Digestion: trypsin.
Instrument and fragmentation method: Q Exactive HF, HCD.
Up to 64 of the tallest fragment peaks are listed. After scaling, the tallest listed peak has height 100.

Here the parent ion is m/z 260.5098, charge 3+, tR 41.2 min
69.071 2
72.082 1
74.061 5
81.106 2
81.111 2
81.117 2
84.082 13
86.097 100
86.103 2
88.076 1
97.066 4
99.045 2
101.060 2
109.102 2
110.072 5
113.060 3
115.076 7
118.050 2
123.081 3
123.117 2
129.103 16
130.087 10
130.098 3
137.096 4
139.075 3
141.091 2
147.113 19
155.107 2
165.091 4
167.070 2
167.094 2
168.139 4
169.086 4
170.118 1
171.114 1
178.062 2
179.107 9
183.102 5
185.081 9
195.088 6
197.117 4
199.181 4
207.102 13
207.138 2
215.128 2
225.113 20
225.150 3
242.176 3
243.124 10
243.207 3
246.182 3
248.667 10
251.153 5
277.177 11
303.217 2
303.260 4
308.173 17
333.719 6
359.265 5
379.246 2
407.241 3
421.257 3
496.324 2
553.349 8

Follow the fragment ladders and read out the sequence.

Precursor m/z = 260.5098, charge = 3+, neutral mass = 778.508 Da.

y ladder (C-terminus first), start = water + proton (19.018):
y1 147.113: +128.095 = K
y2 246.182: +99.069 = V
y3 359.265: +113.083 = L/I
y4 496.324: +137.059 = H
y5 553.349: +57.025 = G
From the last y ion to the intact peptide (MH+): 226.17 = possibly L/I + L/I

Partial sequence: [226.17]GHLVK. Leu and Ile weigh the same, so both are written L.

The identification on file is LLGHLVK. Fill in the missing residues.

Gap 226.17 -> LL (226.168)
Its calculated mass is 778.507 Da, and the precursor gives 778.508.

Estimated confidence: high
Assigned peaks: 72.082: imm. V; 74.061: y1++; 84.082: imm. K-NH3; 86.097: imm. L/I; 110.072: imm. H; 129.103: y1-H2O; 130.087: y1-NH3; 147.113: y1; 167.094: int GH-CO; 171.114: int LG; 195.088: int GH; 199.181: a2; 246.182: y2; 248.667: y4++; 251.153: int HL; 277.177: y5++; 308.173: int LGH; 333.719: y6++; 359.265: y3; 407.241: int GHLV; 421.257: b4; 496.324: y4; 553.349: y5